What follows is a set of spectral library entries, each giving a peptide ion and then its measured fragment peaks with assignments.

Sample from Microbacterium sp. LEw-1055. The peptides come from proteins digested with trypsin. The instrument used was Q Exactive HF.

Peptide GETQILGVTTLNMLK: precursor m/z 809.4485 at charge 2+
119.081 16
129.102 10 y1-18
159.076 29 a2
187.072 59 b2
187.088 8
195.077 11
197.128 9
212.102 25 int(TQ-18)
230.114 100 int(TQ)
246.090 8 int(NM)
270.108 28 b3-18
287.135 26
288.118 25 b3
300.152 8
343.196 10 int(TQI)
359.173 9 int(LNM)
391.233 9 y3
398.167 13 b4-18
416.179 11 b4
505.280 36 y4
529.263 15 b5
719.409 8 y6
820.461 27 y7
976.551 61 y9
1089.627 51 y10
Confidence in the match: 99%

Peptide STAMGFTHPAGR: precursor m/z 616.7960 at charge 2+
98.061 7
104.053 21 imm M
110.071 39 imm H
116.071 33
120.081 10 imm F
127.086 10
143.081 26
161.092 28 a2
171.076 100 b2-18
175.089 8 int(AM-28)
175.119 5 y1
189.087 22 b2
197.092 8
203.084 5 int(AM)
214.085 8
232.139 6 y2
242.113 93 b3-18
260.123 22 b3
303.176 5 y3
383.204 9 y4-17
400.230 90 y4
483.815 5
537.291 33 y5
638.333 30 y6
639.344 5
785.403 15 y7
842.425 63 y8
843.444 29
973.466 36 y9
1044.500 9 y10
Confidence in the match: 99%